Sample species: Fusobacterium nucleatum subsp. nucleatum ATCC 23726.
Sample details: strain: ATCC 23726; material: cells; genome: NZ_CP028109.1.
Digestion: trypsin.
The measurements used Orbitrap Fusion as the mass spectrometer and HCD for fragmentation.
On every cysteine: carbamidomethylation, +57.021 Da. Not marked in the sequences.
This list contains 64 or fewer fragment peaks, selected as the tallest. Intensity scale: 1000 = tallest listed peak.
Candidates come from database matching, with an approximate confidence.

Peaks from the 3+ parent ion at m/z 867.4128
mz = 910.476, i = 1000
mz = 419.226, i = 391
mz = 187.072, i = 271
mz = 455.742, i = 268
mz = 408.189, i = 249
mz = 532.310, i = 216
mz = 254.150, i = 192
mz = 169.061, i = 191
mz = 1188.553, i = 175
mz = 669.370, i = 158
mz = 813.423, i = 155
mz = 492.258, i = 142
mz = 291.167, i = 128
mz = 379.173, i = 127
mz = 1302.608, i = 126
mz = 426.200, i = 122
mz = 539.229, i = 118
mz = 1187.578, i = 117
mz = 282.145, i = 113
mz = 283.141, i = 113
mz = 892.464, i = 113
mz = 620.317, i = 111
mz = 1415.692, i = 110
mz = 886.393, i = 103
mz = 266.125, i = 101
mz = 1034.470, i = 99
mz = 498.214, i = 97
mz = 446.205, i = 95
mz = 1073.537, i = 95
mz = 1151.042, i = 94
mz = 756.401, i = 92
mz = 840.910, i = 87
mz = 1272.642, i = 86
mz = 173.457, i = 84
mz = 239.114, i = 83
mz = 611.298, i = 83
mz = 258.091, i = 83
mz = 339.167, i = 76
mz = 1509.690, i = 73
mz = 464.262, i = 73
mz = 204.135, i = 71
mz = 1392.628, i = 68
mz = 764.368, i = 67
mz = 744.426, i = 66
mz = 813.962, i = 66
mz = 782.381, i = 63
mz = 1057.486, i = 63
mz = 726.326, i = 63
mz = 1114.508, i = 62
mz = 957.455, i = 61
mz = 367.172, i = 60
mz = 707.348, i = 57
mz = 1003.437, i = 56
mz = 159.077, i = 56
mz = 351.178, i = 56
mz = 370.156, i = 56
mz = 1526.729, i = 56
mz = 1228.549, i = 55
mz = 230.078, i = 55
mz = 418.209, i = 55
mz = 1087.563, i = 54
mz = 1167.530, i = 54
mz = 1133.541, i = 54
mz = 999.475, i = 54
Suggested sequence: EGIGSMIMTHQIDNYPGSHIGASGK - almost certain, 99%
Bond coverage: 16 of 24
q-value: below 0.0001
Precursor neutral mass: 2599.217 Da
Ions assigned: y10 at 910.476, y5 at 419.226, b2 at 187.072, y10²⁺ at 455.742, y6 at 532.310, b2-H2O at 169.061, y7 at 669.370, y9 at 813.423, PGSHI internal at 492.258, y3 at 291.167, PGSH internal at 379.173, y13 at 1302.608, b5-H2O at 426.200, y12 at 1187.578, b3-H2O at 282.145, y10-H2O at 892.464, y14 at 1415.692, HQ internal at 266.125, MTHQ internal at 498.214, y11 at 1073.537, y22²⁺ at 1151.042, y8 at 756.401, y16²⁺ at 840.910, TH internal at 239.114, b4-H2O at 339.167, b14-H2O at 1509.690, y2 at 204.135, b10 at 1057.486, THQ internal at 367.172, a2 at 159.077, MTH internal at 370.156, y15-NH3 at 1526.729, DN internal at 230.078, b11-H2O at 1167.530